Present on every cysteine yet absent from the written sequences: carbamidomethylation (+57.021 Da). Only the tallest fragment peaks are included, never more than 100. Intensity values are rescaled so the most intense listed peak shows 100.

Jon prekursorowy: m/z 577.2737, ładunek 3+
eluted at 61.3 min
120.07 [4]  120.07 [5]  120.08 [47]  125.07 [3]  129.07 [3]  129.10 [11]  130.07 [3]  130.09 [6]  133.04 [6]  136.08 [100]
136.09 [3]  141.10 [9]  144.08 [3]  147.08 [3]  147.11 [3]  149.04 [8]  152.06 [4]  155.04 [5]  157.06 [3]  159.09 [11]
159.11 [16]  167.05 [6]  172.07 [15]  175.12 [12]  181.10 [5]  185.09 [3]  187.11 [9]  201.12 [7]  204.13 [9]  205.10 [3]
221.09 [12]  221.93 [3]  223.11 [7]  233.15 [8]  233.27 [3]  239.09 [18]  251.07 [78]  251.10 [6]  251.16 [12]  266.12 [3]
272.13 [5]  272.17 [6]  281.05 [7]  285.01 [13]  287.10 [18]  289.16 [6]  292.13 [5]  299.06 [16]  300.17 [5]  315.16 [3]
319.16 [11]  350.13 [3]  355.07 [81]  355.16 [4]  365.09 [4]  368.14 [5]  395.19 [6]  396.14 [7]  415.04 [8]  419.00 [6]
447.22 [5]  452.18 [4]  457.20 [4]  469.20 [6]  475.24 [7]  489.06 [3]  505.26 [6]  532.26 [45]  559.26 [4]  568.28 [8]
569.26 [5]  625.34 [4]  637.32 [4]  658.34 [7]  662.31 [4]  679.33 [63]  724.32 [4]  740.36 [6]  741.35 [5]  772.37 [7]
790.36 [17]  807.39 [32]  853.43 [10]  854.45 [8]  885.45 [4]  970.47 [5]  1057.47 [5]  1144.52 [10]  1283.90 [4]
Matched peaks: 175.12 y1 +R; 289.16 y2 +N; 475.24 y3 +W; 532.26 y4 +G; 679.33 y5 +F; 807.39 y6 +Q; 970.47 y7 +Y; 1057.47 y8 +S; 1144.52 y9 +S; 172.07 b2 +NG; 287.10 b3 +D; 272.13 y2-NH3; 662.31 y5-NH3; 790.36 y6-NH3; 155.04 b2-NH3; 469.20 b5-H2O; 568.28 b6-H2O; 569.26 b6-NH3; 144.08 a2; 159.11 int(SV-CO); 187.11 int(SV); 201.12 int(LS); 205.10 int(FG); 223.11 int(SY-CO); 251.10 int(SY); 292.13 int(YQ); 120.08 imm. F; 136.08 imm. Y; 159.09 imm. W
Likeliest peptide: NGDLSVSSYQFGWNR, 90%
Calculated monoisotopic mass: 1728.7856 Da
Precursor error: +7.9 ppm
Explained intensity: 49%
Protein: Probable arabinan endo-1,5-alpha-L-arabinosidase C (abnC, Q2U1X8)
Residues: 293-307

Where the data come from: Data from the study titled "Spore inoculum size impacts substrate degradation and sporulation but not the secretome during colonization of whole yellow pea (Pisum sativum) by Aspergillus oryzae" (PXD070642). Species in the dataset: Lathyrus oleraceus and Aspergillus oryzae RIB40. Sample details: material: aqueous extract of colonized pea; time: 7 days; medium: whole yellow pea (solid-state fermentation). The enzyme used for digestion was trypsin. The spectra were recorded on Orbitrap Exploris 480.